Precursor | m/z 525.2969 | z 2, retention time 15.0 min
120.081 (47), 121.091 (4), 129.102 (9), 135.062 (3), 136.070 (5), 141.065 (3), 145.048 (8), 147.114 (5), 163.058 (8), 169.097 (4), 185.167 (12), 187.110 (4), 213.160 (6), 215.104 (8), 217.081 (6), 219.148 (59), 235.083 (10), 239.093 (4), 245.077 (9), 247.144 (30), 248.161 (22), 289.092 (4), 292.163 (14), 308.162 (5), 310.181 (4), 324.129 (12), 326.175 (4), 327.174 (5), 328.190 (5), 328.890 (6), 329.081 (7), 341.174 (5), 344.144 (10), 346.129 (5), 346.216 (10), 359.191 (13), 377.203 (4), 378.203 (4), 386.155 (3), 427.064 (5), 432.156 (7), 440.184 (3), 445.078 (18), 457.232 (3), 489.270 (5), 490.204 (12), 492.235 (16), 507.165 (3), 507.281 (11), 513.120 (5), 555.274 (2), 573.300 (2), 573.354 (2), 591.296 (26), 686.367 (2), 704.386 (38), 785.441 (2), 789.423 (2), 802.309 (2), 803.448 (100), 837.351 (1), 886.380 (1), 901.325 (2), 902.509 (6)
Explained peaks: 147.114 [y1 +K], 248.161 [y2 +T], 377.203 [y3 +E], 492.235 [y4 +D], 591.296 [y5 +V], 704.386 [y6 +I], 803.448 [y7 +V], 902.509 [y8 +V], 247.144 [b2 +FV], 346.216 [b3 +V], 129.102 [y1-H2O], 359.191 [y3-H2O], 686.367 [y6-H2O], 785.441 [y7-H2O], 219.148 [a2], 185.167 [VI-CO internal], 187.110 [VD-CO internal], 213.160 [VI internal], 215.104 [VD internal], 217.081 [DE-CO internal], 245.077 [DE internal], 328.190 [IVD internal], 344.144 [VDE internal], 457.232 [IVDE internal], 120.081 [Imm-F]
Peptide: FVVIVDETK
Confidence: almost certain, 99%
PTMs: none
Formula: C49H80N10O15
Share of listed intensity explained: 68%
Bond coverage: 8 of 8
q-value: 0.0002

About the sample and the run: The protein sample was treated with trypsin for digestion. MS used: TripleTOF 5600.